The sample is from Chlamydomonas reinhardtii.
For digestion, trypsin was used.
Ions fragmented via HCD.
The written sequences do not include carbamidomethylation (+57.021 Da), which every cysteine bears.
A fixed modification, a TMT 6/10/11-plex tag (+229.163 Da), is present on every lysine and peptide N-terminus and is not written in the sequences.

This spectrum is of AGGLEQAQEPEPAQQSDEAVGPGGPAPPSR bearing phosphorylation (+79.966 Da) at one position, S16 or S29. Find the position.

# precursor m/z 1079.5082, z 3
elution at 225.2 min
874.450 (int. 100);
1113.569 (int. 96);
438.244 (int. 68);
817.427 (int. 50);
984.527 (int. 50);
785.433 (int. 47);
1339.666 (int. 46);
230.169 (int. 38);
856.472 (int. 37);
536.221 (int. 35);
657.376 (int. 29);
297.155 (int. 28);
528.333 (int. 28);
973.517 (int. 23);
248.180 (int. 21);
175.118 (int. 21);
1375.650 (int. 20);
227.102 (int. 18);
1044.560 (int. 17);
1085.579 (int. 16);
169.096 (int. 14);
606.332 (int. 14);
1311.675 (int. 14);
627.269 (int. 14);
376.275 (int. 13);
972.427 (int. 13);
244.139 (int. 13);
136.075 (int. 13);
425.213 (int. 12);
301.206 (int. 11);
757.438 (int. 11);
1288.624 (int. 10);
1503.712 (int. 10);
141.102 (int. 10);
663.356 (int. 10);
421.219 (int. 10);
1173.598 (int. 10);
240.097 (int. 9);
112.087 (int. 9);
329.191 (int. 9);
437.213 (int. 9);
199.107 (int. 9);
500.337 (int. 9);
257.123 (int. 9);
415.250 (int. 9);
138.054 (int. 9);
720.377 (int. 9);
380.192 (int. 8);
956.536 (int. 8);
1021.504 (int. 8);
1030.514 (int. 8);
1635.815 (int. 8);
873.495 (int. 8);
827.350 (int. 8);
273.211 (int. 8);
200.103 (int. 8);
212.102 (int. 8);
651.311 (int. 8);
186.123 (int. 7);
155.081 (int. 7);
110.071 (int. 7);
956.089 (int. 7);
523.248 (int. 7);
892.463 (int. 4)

S29 is the modified position, so the peptide reads AGGLEQAQEPEPAQQSDEAVGPGGPAPPS[+79.9663]R. Take y(4)+ at 536.221 and y(10)+ at 972.427: this evidence fits S29 and not S16.

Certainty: secure, 99%
Peak identities: [(874.450, "y(10)-H3PO4+"), (1113.569, "b(9)+"), (438.244, "y(4)-H3PO4+"), (817.427, "y(9)-H3PO4+"), (984.527, "b(8)+"), (785.433, "b(6)+"), (1339.666, "b(11)+"), (230.169, "intact tag"), (856.472, "b(7)+"), (536.221, "y(4)+"), (657.376, "b(5)+"), (297.155, "internal PAQ"), (528.333, "b(4)+"), (973.517, "y(11)-H3PO4+"), (175.118, "y(1)+"), (1375.650, "y(15)-H3PO4+"), (227.102, "internal EP"), (1044.560, "y(12)-H3PO4+"), (1085.579, "a(9)+"), (169.096, "internal PA"), (606.332, "y(6)-H3PO4+"), (1311.675, "a(11)+"), (627.269, "internal PAQQSD"), (972.427, "y(10)+"), (244.139, "y(2)-H3PO4+"), (425.213, "internal PAQQ"), (301.206, "b(1)+"), (757.438, "a(6)+"), (1288.624, "y(14)-H3PO4+"), (1503.712, "y(16)-H3PO4+"), (141.102, "internal PA-CO"), (663.356, "y(7)-H3PO4+"), (1173.598, "y(13)-H3PO4+"), (112.087, "imm. R-NH3"), (199.107, "internal EP-CO"), (500.337, "a(4)+"), (257.123, "internal QQ"), (415.250, "b(3)+"), (720.377, "y(8)-H3PO4+"), (380.192, "internal PGGPA"), (956.536, "a(8)+"), (1635.815, "b(14)+"), (273.211, "a(1)+"), (200.103, "internal QA"), (212.102, "internal GPG"), (651.311, "internal PEPAQQ"), (155.081, "internal GP"), (523.248, "internal PEPAQ")]